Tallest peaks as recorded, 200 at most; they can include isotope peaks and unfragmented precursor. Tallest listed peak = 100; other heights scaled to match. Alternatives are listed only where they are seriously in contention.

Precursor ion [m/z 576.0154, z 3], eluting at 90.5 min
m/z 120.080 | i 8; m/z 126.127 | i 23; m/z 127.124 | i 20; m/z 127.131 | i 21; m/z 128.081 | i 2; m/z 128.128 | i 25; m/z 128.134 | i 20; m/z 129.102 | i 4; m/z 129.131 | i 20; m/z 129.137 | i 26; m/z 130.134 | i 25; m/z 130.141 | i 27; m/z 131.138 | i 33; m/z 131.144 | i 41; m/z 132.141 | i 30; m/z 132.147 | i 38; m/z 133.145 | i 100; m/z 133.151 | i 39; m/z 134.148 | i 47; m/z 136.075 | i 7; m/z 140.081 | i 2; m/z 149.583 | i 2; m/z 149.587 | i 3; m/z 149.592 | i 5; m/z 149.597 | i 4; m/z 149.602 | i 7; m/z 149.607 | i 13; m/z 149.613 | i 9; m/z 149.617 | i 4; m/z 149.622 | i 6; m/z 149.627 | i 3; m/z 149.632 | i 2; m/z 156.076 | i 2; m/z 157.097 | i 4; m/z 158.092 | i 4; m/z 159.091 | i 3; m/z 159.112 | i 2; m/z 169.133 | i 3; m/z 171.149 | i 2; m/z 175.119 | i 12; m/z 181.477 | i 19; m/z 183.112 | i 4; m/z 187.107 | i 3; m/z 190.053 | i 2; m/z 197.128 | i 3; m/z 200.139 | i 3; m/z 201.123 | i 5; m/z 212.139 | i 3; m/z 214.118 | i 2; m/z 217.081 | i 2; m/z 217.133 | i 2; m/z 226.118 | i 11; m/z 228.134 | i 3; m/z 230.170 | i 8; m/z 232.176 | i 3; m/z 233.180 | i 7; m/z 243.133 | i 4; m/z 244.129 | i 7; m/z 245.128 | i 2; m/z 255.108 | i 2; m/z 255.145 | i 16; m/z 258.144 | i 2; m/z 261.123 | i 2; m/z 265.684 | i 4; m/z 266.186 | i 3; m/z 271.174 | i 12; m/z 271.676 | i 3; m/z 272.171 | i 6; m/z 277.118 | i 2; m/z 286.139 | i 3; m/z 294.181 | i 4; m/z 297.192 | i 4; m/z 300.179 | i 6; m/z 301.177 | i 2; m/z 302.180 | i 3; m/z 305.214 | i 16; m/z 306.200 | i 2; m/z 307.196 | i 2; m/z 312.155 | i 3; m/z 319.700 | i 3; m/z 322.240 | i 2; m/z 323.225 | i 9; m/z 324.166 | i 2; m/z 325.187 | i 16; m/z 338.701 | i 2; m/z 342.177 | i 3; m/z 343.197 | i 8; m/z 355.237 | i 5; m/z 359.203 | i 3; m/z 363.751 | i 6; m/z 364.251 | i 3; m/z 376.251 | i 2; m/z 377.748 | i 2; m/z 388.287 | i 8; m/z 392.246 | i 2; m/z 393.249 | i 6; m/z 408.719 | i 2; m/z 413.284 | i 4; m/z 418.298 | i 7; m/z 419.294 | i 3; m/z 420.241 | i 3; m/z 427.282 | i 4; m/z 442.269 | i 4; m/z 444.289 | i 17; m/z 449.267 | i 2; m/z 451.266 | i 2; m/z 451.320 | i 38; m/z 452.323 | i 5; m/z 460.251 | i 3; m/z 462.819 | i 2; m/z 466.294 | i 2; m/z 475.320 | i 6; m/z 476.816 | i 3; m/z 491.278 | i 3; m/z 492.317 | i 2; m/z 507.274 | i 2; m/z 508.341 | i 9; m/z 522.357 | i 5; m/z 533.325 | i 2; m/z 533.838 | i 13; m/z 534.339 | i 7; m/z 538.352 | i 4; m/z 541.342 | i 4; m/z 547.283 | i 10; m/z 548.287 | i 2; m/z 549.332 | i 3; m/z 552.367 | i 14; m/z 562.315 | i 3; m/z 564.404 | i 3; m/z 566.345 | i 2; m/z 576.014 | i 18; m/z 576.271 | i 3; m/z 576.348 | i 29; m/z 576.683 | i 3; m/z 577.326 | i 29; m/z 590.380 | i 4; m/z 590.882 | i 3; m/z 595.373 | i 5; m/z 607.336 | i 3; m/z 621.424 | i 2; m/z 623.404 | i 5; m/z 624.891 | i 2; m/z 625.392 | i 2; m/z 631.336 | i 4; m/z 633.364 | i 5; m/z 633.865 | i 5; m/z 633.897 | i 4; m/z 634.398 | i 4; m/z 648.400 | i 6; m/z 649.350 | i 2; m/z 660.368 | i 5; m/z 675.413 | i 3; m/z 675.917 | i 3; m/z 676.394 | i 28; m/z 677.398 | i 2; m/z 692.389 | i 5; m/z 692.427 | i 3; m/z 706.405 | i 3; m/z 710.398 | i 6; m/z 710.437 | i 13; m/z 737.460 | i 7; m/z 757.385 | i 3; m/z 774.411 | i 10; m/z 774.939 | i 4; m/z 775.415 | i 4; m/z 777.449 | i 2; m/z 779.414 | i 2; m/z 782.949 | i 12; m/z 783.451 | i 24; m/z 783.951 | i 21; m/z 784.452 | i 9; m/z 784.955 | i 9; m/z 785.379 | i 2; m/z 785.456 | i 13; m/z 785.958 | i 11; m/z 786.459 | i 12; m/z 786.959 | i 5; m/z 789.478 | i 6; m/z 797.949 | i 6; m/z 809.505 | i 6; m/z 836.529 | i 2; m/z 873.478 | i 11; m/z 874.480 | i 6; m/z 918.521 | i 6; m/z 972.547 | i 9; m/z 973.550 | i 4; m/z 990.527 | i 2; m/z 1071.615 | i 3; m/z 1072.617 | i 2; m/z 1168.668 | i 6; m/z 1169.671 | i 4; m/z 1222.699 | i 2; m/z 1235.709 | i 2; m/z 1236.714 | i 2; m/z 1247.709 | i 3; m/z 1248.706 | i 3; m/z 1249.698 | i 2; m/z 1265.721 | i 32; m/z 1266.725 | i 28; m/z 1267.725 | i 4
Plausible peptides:
  (+304.21)-RPPVVVNLSTSPR (confidence 0.99)
Mods: a TMTpro tag on the N-terminus
Formula: C70[13C]7H133N21[15N]2O21
Mass error: +1.3 ppm
Share of listed intensity explained: 56%
Annotation:
ion	m/z
tag reporter	126.127
tag reporter	127.124
tag reporter	127.131
tag reporter	128.128
tag reporter	128.134
tag reporter	129.131
tag reporter	129.137
tag reporter	130.134
tag reporter	130.141
tag reporter	131.138
tag reporter	131.144
tag reporter	132.141
tag reporter	132.147
tag reporter	133.145
tag reporter	133.151
tag reporter	134.148
y1-NH3+	158.092
y1+	175.119
y2-NH3+	255.145
b2-NH3++	271.174
b2-NH3++ isotope	271.676
y2+	272.171
internal TSP	286.139
internal PPV	294.181
tag ion	305.214
b3-NH3++	319.700
y3-NH3+	342.177
y3+	359.203
b4++	377.748
internal PPVV	393.249
b5++	427.282
y4+	460.251
b6++	476.816
internal PPVVV	492.317
b7++	533.838
b7++ isotope	534.339
b2-NH3+	541.342
y5+	547.283
y5+ isotope	548.287
precursor+++	576.014
precursor+++ isotope	576.348
precursor+++ 2nd isotope	576.683
b8++	590.380
b8++ isotope	590.882
b9-H2O++	624.891
b9-H2O++ isotope	625.392
y12++	633.364
y12++ isotope	633.865
b9++	633.897
b9++ isotope	634.398
y6+	660.368
b10-H2O++	675.413
b10-H2O++ isotope	675.917
b4-NH3+	737.460
y7-NH3+	757.385
y7+	774.411
y7+ isotope	775.415
b5-NH3+	836.529
y8+	873.478
y8+ isotope	874.480
y9+	972.547
y9+ isotope	973.550
y10+	1071.615
y10+ isotope	1072.617
y11+	1168.668
y11+ isotope	1169.671
y12-H2O+	1247.709
y12-H2O+ isotope	1248.706
y12-H2O+ 2nd isotope	1249.698
y12+	1265.721
y12+ isotope	1266.725
y12+ 2nd isotope	1267.725

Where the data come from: Species listed for the study: Homo sapiens and Mus musculus. Conditions of this sample: run type: fraction series; material: hippocampus; tmt channels: wild type and Crbn knockout mice (4 each); fraction: 7. Enzyme used for proteolysis: trypsin. Instrument used: Orbitrap Eclipse. Fragmentation used: HCD.